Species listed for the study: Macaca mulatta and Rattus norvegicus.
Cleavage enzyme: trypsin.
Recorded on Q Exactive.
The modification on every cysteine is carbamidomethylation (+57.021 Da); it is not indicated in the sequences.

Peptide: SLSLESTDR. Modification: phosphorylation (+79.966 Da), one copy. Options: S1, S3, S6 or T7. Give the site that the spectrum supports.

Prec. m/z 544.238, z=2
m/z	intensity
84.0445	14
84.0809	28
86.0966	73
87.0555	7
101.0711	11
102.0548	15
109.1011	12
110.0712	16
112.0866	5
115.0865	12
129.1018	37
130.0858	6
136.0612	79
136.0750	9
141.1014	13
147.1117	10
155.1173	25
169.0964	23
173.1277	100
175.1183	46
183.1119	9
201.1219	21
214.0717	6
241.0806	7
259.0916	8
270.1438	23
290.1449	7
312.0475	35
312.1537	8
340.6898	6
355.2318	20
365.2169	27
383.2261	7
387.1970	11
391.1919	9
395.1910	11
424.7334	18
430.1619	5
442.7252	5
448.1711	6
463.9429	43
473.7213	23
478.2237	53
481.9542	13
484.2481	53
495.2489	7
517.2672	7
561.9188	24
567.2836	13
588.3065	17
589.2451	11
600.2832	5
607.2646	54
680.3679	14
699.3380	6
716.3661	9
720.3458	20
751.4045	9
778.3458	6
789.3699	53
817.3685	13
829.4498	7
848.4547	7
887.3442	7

There is a fit between b2 at 201.1219 and y7 at 887.3442 and S3, and none between b2 at 201.1219 and y7 at 887.3442 and S1. S3 accounts for y4 at 478.2237, y5 at 607.2646 and y6 at 720.3458, which S6 cannot do. Compatible with y4 at 478.2237, y5 at 607.2646 and y6 at 720.3458: S3. Not compatible: T7. SLS(ph)LESTDR, with S3 as the site.

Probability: 99%
Ion assignments: 175.1183: y1, 290.1449: y2, 391.1919: y3, 478.2237: y4, 607.2646: y5, 720.3458: y6, 887.3442: y7, 201.1219: b2, 789.3699: y7-H3PO4, 395.1910: y7-H3PO4++, 183.1119: b2-H2O, 270.1438: b3-H3PO4, 383.2261: b4-H3PO4, 173.1277: a2, 495.2489: parent-H3PO4++, 84.0445: E-H2O immonium, 86.0966: L/I immonium, 102.0548: E immonium, 112.0866: R-NH3 immonium